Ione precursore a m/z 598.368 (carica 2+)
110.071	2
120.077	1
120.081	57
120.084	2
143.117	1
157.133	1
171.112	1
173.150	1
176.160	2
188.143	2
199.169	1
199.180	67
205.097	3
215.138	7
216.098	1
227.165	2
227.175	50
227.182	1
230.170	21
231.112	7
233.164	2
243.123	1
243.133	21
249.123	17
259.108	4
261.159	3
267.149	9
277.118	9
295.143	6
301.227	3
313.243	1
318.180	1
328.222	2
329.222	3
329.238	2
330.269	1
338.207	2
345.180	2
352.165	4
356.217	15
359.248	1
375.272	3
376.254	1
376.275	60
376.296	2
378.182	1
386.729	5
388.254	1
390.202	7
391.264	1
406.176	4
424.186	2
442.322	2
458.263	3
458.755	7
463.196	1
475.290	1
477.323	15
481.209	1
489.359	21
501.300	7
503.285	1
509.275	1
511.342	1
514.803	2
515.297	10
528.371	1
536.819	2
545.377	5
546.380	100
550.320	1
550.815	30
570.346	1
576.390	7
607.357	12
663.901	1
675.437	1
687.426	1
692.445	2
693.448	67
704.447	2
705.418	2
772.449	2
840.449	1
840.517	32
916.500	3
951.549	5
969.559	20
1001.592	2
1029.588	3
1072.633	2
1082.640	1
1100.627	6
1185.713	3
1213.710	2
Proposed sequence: ILEFFGLK[TMT6plex] (almost certain, 99%)
PTMs: a TMT 6/10/11-plex tag on K8 | Calculated monoisotopic mass: 1194.7215 Da | Backbone bonds with an ion: 7 of 7 | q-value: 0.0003 | From protein: Protein disulfide-isomerase (P4hb, P09103) | Position in protein: 303-310 | Taxon: Mus musculus | Order not shown by the fragments: none
Assigned peaks:
376.275  y1
489.359  y2
546.380  y3
693.448  y4
840.517  y5
969.559  y6
1082.640  y7
227.175  b2
356.217  b3
503.285  b4
359.248  y1-NH3
528.371  y3-H2O
675.437  y4-H2O
951.549  y6-H2O
338.207  b3-H2O
199.180  a2
328.222  a3
475.290  a4
143.117  internal GL-CO
171.112  internal GL
205.097  internal FG
215.138  internal LE-CO
243.133  internal LE
249.123  internal EF-CO
259.108  internal EF-H2O
267.149  internal FF-CO
277.118  internal EF
295.143  internal FF
318.180  internal FGL
352.165  internal FFG
390.202  internal LEF
406.176  internal EFF-H2O
424.186  internal EFF
481.209  internal EFFG
120.081  immonium F
230.170  tag ion

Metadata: The sample under study is from Mus musculus. Sample conditions: strain: C57BL/6N; sex: male and female mixed in TMT set. The digesting enzyme was trypsin. Spectra from Orbitrap Exploris 240, fragmentation method HCD.